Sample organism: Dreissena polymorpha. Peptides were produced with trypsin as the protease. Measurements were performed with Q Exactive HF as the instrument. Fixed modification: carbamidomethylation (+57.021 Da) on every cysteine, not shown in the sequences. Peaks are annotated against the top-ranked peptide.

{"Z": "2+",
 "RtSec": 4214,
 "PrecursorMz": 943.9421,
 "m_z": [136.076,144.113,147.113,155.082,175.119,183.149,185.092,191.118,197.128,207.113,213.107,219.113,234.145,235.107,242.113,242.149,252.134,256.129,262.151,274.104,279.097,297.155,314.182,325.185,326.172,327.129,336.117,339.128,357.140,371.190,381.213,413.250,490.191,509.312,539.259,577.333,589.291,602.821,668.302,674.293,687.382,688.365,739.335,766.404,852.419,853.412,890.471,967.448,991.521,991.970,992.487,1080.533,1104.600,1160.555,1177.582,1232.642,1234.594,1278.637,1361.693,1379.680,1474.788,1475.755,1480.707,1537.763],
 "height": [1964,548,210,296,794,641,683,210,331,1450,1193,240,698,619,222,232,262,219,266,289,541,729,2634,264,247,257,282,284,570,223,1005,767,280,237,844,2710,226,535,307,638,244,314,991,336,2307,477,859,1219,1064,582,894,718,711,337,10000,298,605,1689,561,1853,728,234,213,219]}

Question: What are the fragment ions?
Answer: 175.119 y1; 262.151 y2; 539.259 y4; 668.302 y5; 739.335 y6; 852.419 y7; 967.448 y8; 1080.533 y9; 1177.582 y10; 589.291 y10(2+); 1278.637 y11; 1379.680 y12; 1537.763 y14; 235.107 b2; 1160.555 y10-17; 490.191 b5-18; 207.113 a2; 274.104 internal DGT; 279.097 internal YD; 326.172 internal PLD; 336.117 internal YDG; 136.076 immonium Y

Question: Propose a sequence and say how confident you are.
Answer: AYDGTTTPLDLAENYSR, 99%

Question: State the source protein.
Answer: Tyrosine-protein kinase (DPMN_064940, A0A9D4CD60), residues 302 to 318 (shared; other genes: 1).

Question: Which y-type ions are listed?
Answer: y1, y2, y4, y5, y6, y7, y8, y9, y10, y11, y12 and y14.

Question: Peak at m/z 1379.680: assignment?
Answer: Assignment for m/z 1379.680: y12, i.e. the last 12 residues (TTPLDLAENYSR), charge 1+.